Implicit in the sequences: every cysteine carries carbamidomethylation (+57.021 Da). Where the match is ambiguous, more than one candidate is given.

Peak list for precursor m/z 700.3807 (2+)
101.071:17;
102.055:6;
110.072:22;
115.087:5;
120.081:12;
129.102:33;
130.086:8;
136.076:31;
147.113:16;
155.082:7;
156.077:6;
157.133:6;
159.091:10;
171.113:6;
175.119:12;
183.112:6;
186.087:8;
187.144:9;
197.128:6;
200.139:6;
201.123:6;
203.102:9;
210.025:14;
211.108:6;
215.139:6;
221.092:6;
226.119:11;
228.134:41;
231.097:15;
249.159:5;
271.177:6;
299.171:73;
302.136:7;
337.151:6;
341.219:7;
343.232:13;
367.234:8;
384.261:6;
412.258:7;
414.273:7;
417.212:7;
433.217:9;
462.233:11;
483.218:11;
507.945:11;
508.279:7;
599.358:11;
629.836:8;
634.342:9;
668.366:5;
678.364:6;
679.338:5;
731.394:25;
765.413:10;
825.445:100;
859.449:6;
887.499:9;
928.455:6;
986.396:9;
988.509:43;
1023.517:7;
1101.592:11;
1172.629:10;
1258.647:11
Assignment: INALYPEGQAPVK - 0.99
Formula: C64H102N16O19
Calculated monoisotopic mass: 1398.7507 Da
Error: -2.8 ppm
Share of listed intensity explained: 57%
Taxon: Homo sapiens
Ion assignments:
  825.445 y8+
  299.171 b3+
  988.509 y9+
  228.134 b2+
  129.102 y1-H2O+
  136.076 Y immonium
  101.071 Q immonium
  147.113 y1+
  343.232 y3+
  462.233 internal NALY
  1101.592 y10+
  483.218 internal PEGQA
  1172.629 y11+
  130.086 y1-NH3+
  186.087 internal NA
  412.258 b4+
  414.273 y4+
  271.177 a3+
  197.128 internal PV
  384.261 a4+
  211.108 b2-NH3+
  102.055 E immonium
  200.139 a2+

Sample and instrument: Species of origin: Homo sapiens. Conditions of this sample: material: lung tissue; clinical group: lung adenocarcinoma tumor; method: nanoLC-MS/MS, Q Exactive Plus, data-dependent, label-free. Note that fragmentation was by HCD.